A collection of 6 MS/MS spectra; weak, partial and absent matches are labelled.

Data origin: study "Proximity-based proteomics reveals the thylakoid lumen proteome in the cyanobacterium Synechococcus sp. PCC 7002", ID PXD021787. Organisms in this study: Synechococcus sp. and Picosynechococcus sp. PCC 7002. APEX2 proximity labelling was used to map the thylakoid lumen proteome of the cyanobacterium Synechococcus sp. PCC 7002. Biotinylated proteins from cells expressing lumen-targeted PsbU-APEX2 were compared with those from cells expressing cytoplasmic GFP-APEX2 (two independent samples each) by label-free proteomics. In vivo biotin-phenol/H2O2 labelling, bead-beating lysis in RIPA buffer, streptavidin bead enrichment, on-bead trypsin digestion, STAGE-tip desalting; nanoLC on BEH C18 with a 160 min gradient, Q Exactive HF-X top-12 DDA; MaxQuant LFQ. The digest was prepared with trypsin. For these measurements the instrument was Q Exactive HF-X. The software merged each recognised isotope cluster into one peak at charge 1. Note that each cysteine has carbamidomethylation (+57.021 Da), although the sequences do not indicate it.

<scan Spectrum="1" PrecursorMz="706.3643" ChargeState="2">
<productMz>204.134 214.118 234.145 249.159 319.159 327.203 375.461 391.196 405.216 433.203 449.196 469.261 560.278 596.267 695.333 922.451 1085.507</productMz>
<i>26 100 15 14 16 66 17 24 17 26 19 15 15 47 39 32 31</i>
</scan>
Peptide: NVLYQVVYNN(+0.98)GK
Reliability: 95%
PTMs: deamidation on N10; Elemental formula: C64H98N16O20; Precursor error: -0.2 ppm; Order not shown by the fragments: N1-V2, Q5-V6, G11-K12
Peak annotations: 204.134 = y2; 214.118 = b2; 319.159 = y3; 327.203 = b3; 391.196 = internal-YQV; 433.203 = y4; 596.267 = y5; 695.333 = y6; 922.451 = y8; 1085.507 = y9

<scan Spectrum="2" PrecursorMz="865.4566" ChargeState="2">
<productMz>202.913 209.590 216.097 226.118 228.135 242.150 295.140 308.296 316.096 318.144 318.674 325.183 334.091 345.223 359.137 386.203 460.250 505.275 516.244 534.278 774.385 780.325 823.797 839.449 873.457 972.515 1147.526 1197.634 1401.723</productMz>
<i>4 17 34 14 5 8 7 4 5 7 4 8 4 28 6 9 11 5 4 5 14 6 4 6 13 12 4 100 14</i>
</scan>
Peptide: SQLGFPQVVWQN(+0.98)AVR
Reliability: 99%
PTMs: deamidation on N12; Elemental formula: C79H120N22O22; Precursor error: +2.2 ppm; Order not shown by the fragments: S1-Q2, P6-Q7, W10-Q11, A13-R15
Peak annotations: 216.097 = b2; 226.118 = internal-PQ; 228.135 = internal-QV; 242.150 = internal-QL; 325.183 = internal-PQV; 345.223 = y3; 386.203 = b4; 460.250 = y4; 516.244 = b5-NH3; 774.385 = y6; 873.457 = y7; 972.515 = y8; 1197.634 = y10; 1401.723 = y12

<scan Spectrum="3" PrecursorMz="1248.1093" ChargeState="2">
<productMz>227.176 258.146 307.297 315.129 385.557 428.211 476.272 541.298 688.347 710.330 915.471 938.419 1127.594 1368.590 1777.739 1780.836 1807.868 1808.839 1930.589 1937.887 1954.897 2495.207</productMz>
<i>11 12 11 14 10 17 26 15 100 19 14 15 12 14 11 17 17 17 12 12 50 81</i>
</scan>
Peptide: IIENAPYDSVEDVLNIPDLSEK and a sodium ion in place of a proton (+21.982 Da), position not fixed by the fragments
Reliability: 40%
Peak annotations: 227.176 = b2; 258.146 = y2-H2O; 315.129 = internal-ENA; 428.211 = internal-IENA; 476.272 = y4; 541.298 = b5; 688.347 = y6; 915.471 = y8; 938.419 = b8; 1368.590 = b12; 1807.868 = b16; 1937.887 = y17-NH3; 1954.897 = y17; 2495.207 = prec

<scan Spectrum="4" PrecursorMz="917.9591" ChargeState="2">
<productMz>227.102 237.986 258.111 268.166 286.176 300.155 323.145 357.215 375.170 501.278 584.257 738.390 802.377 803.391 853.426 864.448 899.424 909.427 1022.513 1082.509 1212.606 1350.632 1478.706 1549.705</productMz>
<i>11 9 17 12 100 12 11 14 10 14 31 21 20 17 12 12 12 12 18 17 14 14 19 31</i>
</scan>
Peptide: NAHNFPLDLAAGEQAPVA
Reliability: 90%
PTMs: none; Elemental formula: C81H123N23O26; Precursor error: +1.5 ppm; Order not shown by the fragments: N1-H3, N4-F5, P6-D8, A10-E13, P16-A18
Peak annotations: 258.111 = internal-EQ; 268.166 = y3-H2O; 286.176 = y3; 300.155 = internal-DLA; 323.145 = b3; 357.215 = y4; 584.257 = b5; 909.427 = b8; 1022.513 = b9; 1350.632 = b13; 1478.706 = b14

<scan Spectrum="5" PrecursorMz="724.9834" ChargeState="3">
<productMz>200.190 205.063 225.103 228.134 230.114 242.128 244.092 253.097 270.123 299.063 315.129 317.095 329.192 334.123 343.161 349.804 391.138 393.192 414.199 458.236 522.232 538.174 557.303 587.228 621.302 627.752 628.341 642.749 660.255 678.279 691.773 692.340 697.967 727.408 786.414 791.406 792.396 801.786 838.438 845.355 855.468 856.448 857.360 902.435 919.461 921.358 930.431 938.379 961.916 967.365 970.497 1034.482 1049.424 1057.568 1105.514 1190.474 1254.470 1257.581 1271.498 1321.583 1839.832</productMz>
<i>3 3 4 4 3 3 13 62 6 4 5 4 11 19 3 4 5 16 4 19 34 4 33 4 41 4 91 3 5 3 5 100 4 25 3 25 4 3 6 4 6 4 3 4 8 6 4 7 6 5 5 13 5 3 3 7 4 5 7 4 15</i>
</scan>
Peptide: WMGM(+31.99)GEKDTADQVAVEAM(+15.99)R
Reliability: 45%
Other contenders: W(+31.99)MGMGEKDTADQVAVEAM(+15.99)R (prob. 25%); WM(+31.99)GMGEKDTADQVAVEAM(+15.99)R (prob. 20%)
Peak annotations, taking the likeliest candidate: 315.129 = internal-ADQ; 329.192 = y3-CH4SO; 343.161 = internal-DQV; 393.192 = y3; 414.199 = internal-ADQV; 458.236 = y4-CH4SO; 522.232 = y4; 538.174 = b4; 557.303 = y5-CH4SO; 621.302 = y5; 627.752 = b11 2+; 628.341 = y6-CH4SO; 691.773 = b12 2+; 692.340 = y6; 727.408 = y7-CH4SO; 791.406 = y7; 855.468 = y8-CH4SO; 902.435 = y8-NH3; 919.461 = y8; 967.365 = b8; 970.497 = y9-CH4SO; 1034.482 = y9; 1105.514 = y10; 1254.470 = b11; 1321.583 = y12

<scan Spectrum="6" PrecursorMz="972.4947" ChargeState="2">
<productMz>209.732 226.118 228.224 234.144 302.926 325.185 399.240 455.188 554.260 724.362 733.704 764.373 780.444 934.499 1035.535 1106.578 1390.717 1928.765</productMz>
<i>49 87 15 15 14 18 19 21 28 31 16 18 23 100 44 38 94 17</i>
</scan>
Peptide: GGDPQVGNLATPINASAFSK
Reliability: 90%
PTMs: none; Elemental formula: C84H134N24O29; Precursor error: -0.0 ppm; Order not shown by the fragments: G1-Q5, G7-L9, P12-I13, N14-F18, S19-K20
Peak annotations: 226.118 = internal-PQ; 234.144 = y2; 325.185 = internal-PQV; 455.188 = b5; 554.260 = b6; 724.362 = y7; 934.499 = y9; 1035.535 = y10; 1106.578 = y11; 1390.717 = y14